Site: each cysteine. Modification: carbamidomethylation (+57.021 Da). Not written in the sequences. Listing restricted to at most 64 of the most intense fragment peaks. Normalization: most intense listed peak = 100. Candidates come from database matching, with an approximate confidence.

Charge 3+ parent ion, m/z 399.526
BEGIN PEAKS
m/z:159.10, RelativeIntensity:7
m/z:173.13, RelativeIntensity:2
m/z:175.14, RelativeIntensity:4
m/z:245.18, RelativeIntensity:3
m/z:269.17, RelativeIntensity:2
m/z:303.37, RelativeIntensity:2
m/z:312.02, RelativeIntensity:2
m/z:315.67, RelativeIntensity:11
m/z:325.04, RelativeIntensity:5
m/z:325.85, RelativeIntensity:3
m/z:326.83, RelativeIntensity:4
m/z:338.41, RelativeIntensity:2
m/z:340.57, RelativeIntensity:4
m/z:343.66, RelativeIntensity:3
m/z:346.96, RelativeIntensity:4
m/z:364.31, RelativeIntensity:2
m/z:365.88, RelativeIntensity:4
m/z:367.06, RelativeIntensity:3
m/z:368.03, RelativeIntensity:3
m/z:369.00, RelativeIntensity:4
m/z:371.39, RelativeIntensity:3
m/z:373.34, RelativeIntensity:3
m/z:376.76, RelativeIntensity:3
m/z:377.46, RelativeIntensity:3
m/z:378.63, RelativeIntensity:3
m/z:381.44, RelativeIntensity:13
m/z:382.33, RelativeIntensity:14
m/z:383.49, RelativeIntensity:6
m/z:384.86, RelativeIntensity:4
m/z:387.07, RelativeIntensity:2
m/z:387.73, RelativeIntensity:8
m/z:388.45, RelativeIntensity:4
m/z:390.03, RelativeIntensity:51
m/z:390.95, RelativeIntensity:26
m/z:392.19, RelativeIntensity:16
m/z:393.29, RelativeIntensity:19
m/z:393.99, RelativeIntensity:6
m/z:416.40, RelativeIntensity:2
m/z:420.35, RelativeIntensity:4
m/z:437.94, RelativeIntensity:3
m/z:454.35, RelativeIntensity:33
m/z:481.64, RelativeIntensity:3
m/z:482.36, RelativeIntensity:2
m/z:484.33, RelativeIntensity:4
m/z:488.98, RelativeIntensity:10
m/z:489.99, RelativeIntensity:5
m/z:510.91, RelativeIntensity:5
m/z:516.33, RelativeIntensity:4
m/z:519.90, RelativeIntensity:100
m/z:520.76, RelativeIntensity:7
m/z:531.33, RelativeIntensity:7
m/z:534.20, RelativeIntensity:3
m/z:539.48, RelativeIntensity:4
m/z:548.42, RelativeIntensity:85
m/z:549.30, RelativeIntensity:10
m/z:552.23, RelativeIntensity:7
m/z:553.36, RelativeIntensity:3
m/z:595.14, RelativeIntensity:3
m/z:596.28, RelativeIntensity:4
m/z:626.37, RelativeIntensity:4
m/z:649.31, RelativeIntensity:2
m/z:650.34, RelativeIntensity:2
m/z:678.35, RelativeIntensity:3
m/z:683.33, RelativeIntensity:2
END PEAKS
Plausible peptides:
* TGMTKEECLK: high
Formula: C48H85N13O18S2 | Monoisotopic mass: 1195.5577 Da | Bond coverage: 5 of 9 | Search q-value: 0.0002
Fragment annotation:
- 159.10: b2
- 315.67: b6-H2O++
- 420.35: y3
- 454.35: y7++
- 519.90: y8++
- 548.42: y9++
- 678.35: y5

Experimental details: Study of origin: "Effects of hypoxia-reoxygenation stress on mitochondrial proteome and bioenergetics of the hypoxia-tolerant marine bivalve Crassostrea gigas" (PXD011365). Origin (species): Magallana gigas. Conditions of this sample: material: gill mitochondria; extract: phosphoprotein-enriched mitochondrial proteins. Digestion: trypsin. The fragment scans are low resolution (about ±0.5 m/z).